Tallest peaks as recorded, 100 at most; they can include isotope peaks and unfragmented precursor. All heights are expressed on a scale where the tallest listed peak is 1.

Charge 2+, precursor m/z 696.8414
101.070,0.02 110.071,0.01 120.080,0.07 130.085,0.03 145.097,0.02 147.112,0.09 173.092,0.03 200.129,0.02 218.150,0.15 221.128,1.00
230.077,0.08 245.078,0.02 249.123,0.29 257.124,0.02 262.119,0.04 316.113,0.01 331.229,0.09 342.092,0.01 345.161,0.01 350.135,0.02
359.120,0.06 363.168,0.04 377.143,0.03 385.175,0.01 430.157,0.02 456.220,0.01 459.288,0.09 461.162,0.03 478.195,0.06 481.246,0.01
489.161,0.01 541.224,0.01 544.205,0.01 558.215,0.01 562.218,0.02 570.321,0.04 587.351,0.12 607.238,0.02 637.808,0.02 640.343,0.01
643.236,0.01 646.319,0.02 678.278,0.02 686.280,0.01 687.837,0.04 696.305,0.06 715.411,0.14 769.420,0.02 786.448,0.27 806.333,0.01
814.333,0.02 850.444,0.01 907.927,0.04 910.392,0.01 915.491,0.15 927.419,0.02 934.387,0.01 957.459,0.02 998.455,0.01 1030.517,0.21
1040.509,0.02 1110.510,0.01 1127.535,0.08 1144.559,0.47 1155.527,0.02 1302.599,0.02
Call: TFNDEAQQQLAK [firm, 99%]
Modifications: none
Chemical formula: C59H93N17O22
Theoretical neutral mass: 1391.6681 Da
Mass error: +0.1 ppm
Intensity explained: 89%
Bonds covered: 11 of 11
Observed mass: 1391.668 Da
Cleavage: one end was not made by the enzyme
Order not shown by the fragments: none
Peak labels: y1 147.112, y2 218.150, y3 331.229, y4 459.288, y5 587.351, y6 715.411, y7 786.448, y8 915.491, y9 1030.517, y10 1144.559, y11^2+ 646.319, b2 249.123, b3 363.168, b4 478.195, b5 607.238, b6 678.278, b7 806.333, b8 934.387, y1-NH3 130.085, y5-NH3 570.321, y7-NH3 769.420, y10-NH3 1127.535, y11-NH3^2+ 637.808, b3-H2O 345.161, b4-NH3 461.162, a2 221.128, prec-H2O^2+ 687.837, int. ND 230.077, int. DE 245.078, int. QQ 257.124, int. FN 262.119, int. DEA 316.113, int. NDE 359.120, int. FND 377.143, int. NDEA 430.157, int. AQQQ 456.220, Q immonium 101.070, F immonium 120.080

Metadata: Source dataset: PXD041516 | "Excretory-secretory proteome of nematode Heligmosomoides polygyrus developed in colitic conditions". The sample derives from Heligmosomoides polygyrus bakeri. The peptides result from digestion with trypsin. Data acquired on LTQ Orbitrap Elite.